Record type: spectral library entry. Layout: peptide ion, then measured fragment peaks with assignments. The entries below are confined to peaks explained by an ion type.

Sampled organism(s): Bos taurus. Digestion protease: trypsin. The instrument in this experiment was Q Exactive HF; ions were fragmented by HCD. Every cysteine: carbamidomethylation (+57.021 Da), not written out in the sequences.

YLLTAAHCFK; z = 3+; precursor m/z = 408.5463
110.071 → 18 (imm. H)
120.081 → 100 (imm. F)
129.102 → 20 (y1-H2O)
130.086 → 13 (y1-NH3)
136.076 → 29 (imm. Y)
147.113 → 40 (y1)
249.160 → 10 (a2)
591.269 → 4 (y4)
662.305 → 6 (y5)
733.342 → 8 (y6)
834.388 → 7 (y7)
Estimated confidence: 99%

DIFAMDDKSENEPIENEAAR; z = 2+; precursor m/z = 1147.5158
120.080 → 13 (imm. F)
175.118 → 23 (y1)
201.123 → 23 (a2)
219.115 → 8 (int(FA))
229.118 → 26 (b2)
246.158 → 7 (y2)
317.190 → 11 (y3)
362.100 → 7 (int(MDD))
376.188 → 47 (b3)
446.236 → 8 (y4)
447.225 → 44 (b4)
465.180 → 12 (int(FAMD))
490.195 → 6 (int(MDDK))
560.277 → 28 (y5)
578.265 → 7 (b5)
689.319 → 19 (y6)
743.861 → 10 (y13²⁺)
801.371 → 15 (y14²⁺)
858.898 → 7 (y15²⁺)
882.431 → 6 (y8-NH3)
899.455 → 100 (y8)
924.411 → 16 (y16²⁺)
959.934 → 13 (y17²⁺)
1023.437 → 8 (b9)
1028.510 → 19 (y9)
1033.466 → 19 (y18²⁺)
1089.995 → 8 (y19²⁺)
1125.539 → 7 (y10-NH3)
1138.528 → 18 (precursor-H2O²⁺)
1139.005 → 35 (precursor-NH3²⁺)
1142.540 → 30 (y10)
1271.568 → 24 (y11)
1358.621 → 84 (y12)
1395.598 → 12 (b12)
1486.717 → 23 (y13)
1601.730 → 25 (y14)
1699.762 → 8 (y15-NH3)
1716.777 → 31 (y15)
1717.755 → 24 (b15-NH3)
1847.792 → 22 (y16)
1918.855 → 13 (y17)
Estimated confidence: 99%